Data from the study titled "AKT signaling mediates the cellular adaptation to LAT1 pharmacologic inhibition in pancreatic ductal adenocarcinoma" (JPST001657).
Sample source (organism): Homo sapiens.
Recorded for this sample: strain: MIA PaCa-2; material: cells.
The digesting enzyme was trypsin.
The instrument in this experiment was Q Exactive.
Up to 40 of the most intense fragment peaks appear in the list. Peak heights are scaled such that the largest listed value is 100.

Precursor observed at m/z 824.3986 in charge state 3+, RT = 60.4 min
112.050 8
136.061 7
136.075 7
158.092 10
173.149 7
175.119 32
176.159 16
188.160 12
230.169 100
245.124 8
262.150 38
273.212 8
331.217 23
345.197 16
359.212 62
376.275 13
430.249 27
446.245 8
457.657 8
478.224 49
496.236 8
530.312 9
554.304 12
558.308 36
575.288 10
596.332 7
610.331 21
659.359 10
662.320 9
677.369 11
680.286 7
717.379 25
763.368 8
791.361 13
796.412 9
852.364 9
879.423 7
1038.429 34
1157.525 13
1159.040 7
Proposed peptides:
#1 (tmt)-ESESEAK(tmt)VDGETASDSESR (0.99)
Chemical formula: C93[13C]8H165N25[15N]2O44
Monoisotopic mass: 2470.1713 Da
Mass error: +1.1 ppm
Cleavages seen: 12 of 18
Protein match: Phosphatidate cytidylyltransferase 2 (CDS2, O95674)
Species: Homo sapiens
Order not shown by the fragments: A6-K7, V8-D9, G10-E11, T12-A13, S14-D15, S16-E17
Labelled peaks:
m/z 158.092: y1-NH3
m/z 175.119: y1
m/z 230.169: cleaved tag
m/z 245.124: y2-NH3
m/z 262.150: y2
m/z 331.217: a1
m/z 359.212: b1
m/z 446.245: b2
m/z 478.224: y4
m/z 575.288: b3
m/z 610.331: b7²⁺
m/z 662.320: b4
m/z 680.286: y6
m/z 717.379: b9²⁺
m/z 763.368: a5
m/z 791.361: b5
m/z 852.364: y8
m/z 1038.429: y10